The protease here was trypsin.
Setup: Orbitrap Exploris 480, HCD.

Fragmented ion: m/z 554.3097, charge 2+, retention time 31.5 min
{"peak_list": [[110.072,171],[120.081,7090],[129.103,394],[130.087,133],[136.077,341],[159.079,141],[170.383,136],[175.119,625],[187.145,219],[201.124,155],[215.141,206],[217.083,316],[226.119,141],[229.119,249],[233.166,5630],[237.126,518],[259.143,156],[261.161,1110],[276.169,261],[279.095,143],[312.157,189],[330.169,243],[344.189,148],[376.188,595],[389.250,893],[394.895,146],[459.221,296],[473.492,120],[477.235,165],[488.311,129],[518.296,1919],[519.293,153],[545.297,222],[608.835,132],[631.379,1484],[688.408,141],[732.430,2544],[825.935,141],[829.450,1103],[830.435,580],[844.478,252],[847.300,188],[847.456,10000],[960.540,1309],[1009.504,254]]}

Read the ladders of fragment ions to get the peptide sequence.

Charge 2+ and m/z 554.3097 put the neutral mass of the precursor at 1106.605 Da.

Here is the y series, read from the C-terminus and starting from water plus a proton (19.018):
y1 175.119: +156.101 = R
y2 276.169: +101.050 = T
y3 389.250: +113.081 = L/I
y4 518.296: +129.046 = E
y5 631.379: +113.083 = L/I
y6 732.430: +101.051 = T
y7 847.456: +115.026 = D
y8 960.540: +113.084 = L/I
Taking the last y ion from MH+ leaves 147.07 = F

b ions in order from the N-terminus, measured from a proton (1.007):
b2 261.161: +260.154 = a mass that would fit F + L/I
b3 376.188: +115.027 = D
b4 477.235: +101.047 = T

The assignment is FLDTLELTR, and calculation gives its mass as 1106.597 Da. These steps cannot tell L from I.

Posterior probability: 0.99
Peak labels: immonium F 120.081 | y1 175.119 | internal TL-28 187.145 | internal LD-28 201.124 | internal TL 215.141 | internal DT 217.083 | internal LD 229.119 | a2 233.166 | y2-17 259.143 | b2 261.161 | y2 276.169 | internal LDT-18 312.157 | internal LDT 330.169 | b3 376.188 | y3 389.250 | b4-18 459.221 | b4 477.235 | y4 518.296 | precursor-18^2 545.297 | y5 631.379 | y6 732.430 | y7-18 829.450 | y7-17 830.435 | y7 847.456 | y8 960.540